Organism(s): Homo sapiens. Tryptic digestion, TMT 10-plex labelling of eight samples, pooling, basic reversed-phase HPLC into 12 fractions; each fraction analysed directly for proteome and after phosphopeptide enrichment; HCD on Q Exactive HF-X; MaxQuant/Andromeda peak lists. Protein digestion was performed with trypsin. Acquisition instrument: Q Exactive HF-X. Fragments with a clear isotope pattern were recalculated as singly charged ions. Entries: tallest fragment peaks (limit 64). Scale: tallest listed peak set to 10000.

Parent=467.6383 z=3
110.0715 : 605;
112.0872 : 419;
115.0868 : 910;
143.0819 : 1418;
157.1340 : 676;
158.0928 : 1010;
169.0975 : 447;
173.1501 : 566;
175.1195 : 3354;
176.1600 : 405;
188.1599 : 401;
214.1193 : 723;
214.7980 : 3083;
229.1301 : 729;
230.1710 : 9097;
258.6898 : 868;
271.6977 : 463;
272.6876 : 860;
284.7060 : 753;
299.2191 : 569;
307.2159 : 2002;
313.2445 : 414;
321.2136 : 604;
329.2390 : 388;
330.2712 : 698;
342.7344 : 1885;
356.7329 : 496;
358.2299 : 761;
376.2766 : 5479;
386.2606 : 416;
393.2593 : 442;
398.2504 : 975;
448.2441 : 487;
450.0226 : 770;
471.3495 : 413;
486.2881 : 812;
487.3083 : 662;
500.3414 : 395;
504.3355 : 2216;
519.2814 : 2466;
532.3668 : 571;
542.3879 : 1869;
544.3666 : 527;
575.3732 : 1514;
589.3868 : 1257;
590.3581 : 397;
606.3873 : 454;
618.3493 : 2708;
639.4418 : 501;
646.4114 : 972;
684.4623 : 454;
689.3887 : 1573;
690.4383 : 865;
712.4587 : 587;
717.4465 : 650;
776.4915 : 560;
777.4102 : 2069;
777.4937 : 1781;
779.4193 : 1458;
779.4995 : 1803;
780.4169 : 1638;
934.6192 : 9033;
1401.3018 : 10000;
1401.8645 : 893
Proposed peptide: ALK(+229.16)AAAAAQK(+229.16)
Est. probability: 99%
Mods: a TMT 6/10/11-plex tag on K3 and a TMT 6/10/11-plex tag on K10
Formula: C57[13C]8H115N15[15N]2O16
Monoisotopic mass: 1399.8917 Da
Mass error: +1.0 ppm
Intensity explained: 30%
Backbone bonds with an ion: 7 of 9
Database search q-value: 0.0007
Source protein: Small ribosomal subunit protein uS15m (MRPS15, P82914)
Protein positions: 226-235
Protein's organism: Homo sapiens
Neutral mass: 1399.893 Da
Residues whose order the peaks leave open: A1-K3
Assignments:
ion	m/z
y1	376.2766
y2	504.3355
y3	575.3732
y4	646.4114
y5	717.4465
b3	542.3879
b3^2	271.6977
b4^2	307.2159
b5	684.4623
b5^2	342.7344
y2-NH3	487.3083
a2	157.1340
tag ion	230.1710